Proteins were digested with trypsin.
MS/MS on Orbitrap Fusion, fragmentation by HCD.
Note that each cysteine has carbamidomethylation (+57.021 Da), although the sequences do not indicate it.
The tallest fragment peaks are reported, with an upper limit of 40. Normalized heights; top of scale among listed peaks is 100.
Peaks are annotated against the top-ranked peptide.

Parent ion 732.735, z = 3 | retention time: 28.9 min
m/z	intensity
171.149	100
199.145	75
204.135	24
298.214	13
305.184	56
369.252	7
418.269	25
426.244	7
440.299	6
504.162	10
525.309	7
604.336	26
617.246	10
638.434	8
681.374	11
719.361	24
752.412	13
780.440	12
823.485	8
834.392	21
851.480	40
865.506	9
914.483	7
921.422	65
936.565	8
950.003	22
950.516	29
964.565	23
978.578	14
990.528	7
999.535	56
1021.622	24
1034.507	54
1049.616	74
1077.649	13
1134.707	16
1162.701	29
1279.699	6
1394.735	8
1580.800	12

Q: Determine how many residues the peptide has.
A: The peptide is 21 residues long.

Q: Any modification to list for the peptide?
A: No reportable modification.

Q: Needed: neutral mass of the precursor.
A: Neutral mass: 2195.183 Da; formula: (m/z − 1.00728) × 3.

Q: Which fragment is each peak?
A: a2 at 171.149, b2 at 199.145, y2 at 204.135, b3 at 298.214, y3 at 305.184, b4 at 369.252, y4 at 418.269, int. VAIR at 440.299, b10^2+ at 525.309, y6 at 604.336, b6 at 638.434, y7 at 719.361, y8 at 834.392, y17^2+ at 914.483, y9 at 921.422, y18^2+ at 950.003, b9 at 978.578, y19-H2O^2+ at 990.528, y19^2+ at 999.535, a10 at 1021.622, y10 at 1034.507, b10 at 1049.616, a11 at 1134.707, b11 at 1162.701

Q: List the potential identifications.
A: VVVAIRPENAILSDDGEITGK
Chance of being right: 99%

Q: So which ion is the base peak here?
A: m/z 171.149 is due to a2, that is, the first 2 residues (VV), charge 1+, minus CO.

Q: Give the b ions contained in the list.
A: b2, b3, b4, b6, b9, b10 and b11.

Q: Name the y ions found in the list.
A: y2, y3, y4, y6, y7, y8, y9, y10, y17, y18 and y19.